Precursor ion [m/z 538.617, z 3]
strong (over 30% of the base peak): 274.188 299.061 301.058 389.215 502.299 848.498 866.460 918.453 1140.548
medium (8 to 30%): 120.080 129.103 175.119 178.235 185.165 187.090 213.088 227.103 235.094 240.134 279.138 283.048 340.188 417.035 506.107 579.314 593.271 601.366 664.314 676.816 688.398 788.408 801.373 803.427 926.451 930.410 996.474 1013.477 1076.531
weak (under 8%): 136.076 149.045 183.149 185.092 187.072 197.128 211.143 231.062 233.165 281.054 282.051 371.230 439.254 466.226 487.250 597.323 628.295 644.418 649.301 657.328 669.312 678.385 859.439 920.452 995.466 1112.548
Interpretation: EKPELVN[Deamidated]DSVIDVR (confidence 99%)
Molecular formula: C69H116N18O26
Matched intensity: 44%
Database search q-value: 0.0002
Source protein: Aminoacyl tRNA synthase complex-interacting multifunctional protein 1 (LOC113497977, A0A7E5VZ77)
Neutral mass: 1612.829 Da
Fragment annotation:
- 175.119: y1
- 274.188: y2
- 389.215: y3
- 502.299: y4
- 601.366: y5
- 688.398: y6
- 803.427: y7
- 918.453: y8
- 597.323: b5
- 926.451: b8
- 1013.477: b9
- 1112.548: b10
- 240.134: b2-H2O
- 466.226: b4-H2O
- 579.314: b5-H2O
- 678.385: b6-H2O
- 340.188: b6-NH3++
- 995.466: b9-H2O
- 227.103: int PE
- 231.062: int N[Deamidated]D
- 439.254: int PELV
- 669.312: int PELVN[Deamidated]D

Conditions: Organisms in this study: Spodoptera frugiperda and Trichoplusia ni. The sample: strain: High Five; material: cells; extract: tryptic peptides, high pH reversed-phase prefractionated; method: MaxQuant Andromeda peak list, HCD FTMS. Digestion enzyme: trypsin. Charge deconvolution was applied to those fragments whose charge was readable.